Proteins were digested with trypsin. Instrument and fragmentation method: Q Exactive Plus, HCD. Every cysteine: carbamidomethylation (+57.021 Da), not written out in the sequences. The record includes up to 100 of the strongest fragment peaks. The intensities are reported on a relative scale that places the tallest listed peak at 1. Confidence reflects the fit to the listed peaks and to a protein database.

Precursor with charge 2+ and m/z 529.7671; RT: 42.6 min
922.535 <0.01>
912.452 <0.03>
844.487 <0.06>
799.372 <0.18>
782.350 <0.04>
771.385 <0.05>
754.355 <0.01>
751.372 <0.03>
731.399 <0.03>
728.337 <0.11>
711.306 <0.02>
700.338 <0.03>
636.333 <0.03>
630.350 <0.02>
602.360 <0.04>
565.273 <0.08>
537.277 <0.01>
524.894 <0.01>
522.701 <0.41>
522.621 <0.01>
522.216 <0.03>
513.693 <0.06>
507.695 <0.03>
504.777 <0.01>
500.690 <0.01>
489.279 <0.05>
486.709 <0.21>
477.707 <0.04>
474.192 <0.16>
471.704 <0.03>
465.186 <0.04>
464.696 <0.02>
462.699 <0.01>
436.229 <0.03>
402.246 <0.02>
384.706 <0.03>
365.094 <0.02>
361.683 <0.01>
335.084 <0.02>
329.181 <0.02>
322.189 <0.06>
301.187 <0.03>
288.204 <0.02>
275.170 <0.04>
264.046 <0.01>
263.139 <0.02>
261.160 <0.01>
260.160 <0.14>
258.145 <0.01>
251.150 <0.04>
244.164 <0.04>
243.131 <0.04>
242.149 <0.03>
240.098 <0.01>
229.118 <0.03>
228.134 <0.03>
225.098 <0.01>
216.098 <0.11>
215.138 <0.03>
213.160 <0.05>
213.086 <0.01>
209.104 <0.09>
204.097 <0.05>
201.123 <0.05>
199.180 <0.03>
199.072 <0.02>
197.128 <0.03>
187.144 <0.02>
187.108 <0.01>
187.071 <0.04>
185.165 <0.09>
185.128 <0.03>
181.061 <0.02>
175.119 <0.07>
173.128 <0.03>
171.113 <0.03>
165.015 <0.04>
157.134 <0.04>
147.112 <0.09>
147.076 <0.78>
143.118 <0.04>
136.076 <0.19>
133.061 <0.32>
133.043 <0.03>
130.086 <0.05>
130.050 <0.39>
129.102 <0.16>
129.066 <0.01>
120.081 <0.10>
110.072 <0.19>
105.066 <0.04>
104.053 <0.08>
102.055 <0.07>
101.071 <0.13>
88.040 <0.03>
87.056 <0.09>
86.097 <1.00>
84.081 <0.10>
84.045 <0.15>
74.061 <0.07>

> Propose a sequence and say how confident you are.
AHLNEYALQ
Estimated confidence: almost certain

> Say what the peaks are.
147.076 is y1, 260.160 is y2, 209.104 is b2, 322.189 is b3, 436.229 is b4, 565.273 is b5, 728.337 is b6, 799.372 is b7, 912.452 is b8, 129.066 is y1-H2O, 130.050 is y1-NH3, 242.149 is y2-H2O, 243.131 is y2-NH3, 711.306 is b6-NH3, 782.350 is b7-NH3, 537.277 is a5, 700.338 is a6, 157.134 is internal-AL-CO, 185.128 is internal-AL, 228.134 is internal-LN, 251.150 is internal-HL, 84.045 is immonium E-H2O, 86.097 is immonium L/I, 87.056 is immonium N, 101.071 is immonium Q, 102.055 is immonium E, 110.072 is immonium H, 136.076 is immonium Y